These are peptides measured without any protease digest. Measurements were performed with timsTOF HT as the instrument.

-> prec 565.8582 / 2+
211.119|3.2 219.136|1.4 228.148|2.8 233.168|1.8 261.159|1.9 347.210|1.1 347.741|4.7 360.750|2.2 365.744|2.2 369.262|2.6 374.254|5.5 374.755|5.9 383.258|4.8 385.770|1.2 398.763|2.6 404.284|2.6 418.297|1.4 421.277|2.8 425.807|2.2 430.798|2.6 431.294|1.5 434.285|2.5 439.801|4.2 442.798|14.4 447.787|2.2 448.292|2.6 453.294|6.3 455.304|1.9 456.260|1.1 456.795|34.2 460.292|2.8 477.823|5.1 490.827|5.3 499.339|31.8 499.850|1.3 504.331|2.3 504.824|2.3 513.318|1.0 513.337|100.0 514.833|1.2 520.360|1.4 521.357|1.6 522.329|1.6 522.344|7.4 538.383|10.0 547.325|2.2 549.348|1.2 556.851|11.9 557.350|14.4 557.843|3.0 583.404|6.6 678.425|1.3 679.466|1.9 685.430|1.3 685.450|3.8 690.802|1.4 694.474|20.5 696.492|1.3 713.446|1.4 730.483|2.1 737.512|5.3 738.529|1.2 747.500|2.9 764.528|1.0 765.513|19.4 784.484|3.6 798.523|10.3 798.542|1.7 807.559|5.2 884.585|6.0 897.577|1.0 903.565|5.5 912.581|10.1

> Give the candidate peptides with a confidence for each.
ARPKIKAFLS - secure

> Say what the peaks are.
211.119: b2-NH3
219.136: y2
228.148: b2
233.168: int(FL-CO)
261.159: int(FL)
347.210: int(KAF)
347.741: b6²⁺
374.254: b7-H2O²⁺
383.258: b7²⁺
447.787: b8-H2O²⁺
453.294: b4
456.795: b8²⁺
460.292: int(IKAF)
504.331: b9-H2O²⁺
504.824: b9-NH3²⁺
513.337: b9²⁺
547.325: y5-H2O
549.348: b5-NH3
556.851: prec-H2O²⁺
557.350: prec-NH3²⁺
678.425: y6
694.474: b6
747.500: b7-H2O
765.513: b7
884.585: a8
903.565: y8
912.581: b8

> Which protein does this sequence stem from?
Glutathione S-transferase P 2 (Gstp2, P46425), residues 186 to 195; the same sequence is also encoded elsewhere (other genes: 1).